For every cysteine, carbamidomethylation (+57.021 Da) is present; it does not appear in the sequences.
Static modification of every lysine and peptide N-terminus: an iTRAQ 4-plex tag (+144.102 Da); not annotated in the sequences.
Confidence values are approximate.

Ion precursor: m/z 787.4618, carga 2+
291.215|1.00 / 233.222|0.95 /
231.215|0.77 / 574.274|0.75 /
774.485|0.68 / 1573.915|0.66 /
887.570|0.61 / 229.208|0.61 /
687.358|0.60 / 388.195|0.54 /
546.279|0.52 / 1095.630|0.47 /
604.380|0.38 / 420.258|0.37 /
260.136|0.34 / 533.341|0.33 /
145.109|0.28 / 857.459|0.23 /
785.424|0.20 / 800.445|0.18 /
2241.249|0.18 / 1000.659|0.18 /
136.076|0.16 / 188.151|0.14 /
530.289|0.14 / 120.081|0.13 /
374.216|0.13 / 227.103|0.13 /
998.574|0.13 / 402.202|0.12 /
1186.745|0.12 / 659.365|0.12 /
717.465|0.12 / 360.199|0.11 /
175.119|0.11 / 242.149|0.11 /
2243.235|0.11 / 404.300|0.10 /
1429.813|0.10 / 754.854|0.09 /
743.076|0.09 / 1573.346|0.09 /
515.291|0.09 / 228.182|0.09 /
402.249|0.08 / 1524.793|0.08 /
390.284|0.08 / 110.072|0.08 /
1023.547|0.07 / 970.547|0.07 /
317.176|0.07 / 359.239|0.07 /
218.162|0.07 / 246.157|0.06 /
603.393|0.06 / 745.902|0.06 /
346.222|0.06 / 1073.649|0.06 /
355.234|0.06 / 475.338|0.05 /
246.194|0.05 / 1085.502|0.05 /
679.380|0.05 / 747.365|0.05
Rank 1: DQWLLGLALEK
Estimated confidence: 99%
Chemical formula: C68[13C]6H120N16[15N]2O19
Calculated mass: 1572.9119 Da
Precursor mass error: -1.8 ppm
Intensity explained: 57%
Bonds covered: 10 of 10
Assignments:
cleaved tag: 145.109
internal GLA: 242.149
b(1): 260.136
y(1): 291.215
internal LGLA: 355.234
y(5)++: 359.239
a(2): 360.199
b(2): 388.195
y(2)-H2O: 402.249
y(2): 420.258
y(3): 533.341
a(3): 546.279
b(3): 574.274
y(4): 604.380
a(4): 659.365
b(4): 687.358
y(5): 717.465
y(6): 774.485
b(5): 800.445
b(6): 857.459
y(7): 887.570
b(7): 970.547
y(8): 1000.659
precursor: 1573.915

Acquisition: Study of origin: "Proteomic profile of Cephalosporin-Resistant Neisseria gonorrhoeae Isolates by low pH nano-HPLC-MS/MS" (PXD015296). Sample species: Neisseria gonorrhoeae. Conditions of this sample: material: cells; medium: GC agar; time: 20 h growth; extract: whole-cell lysate, tryptic peptides; itraq channels: reference strain ATCC 49226 (114) and three cephalosporin-resistant clinical isolates (115, 116, 117). Cleavage enzyme: trypsin. Instrument: Q Exactive.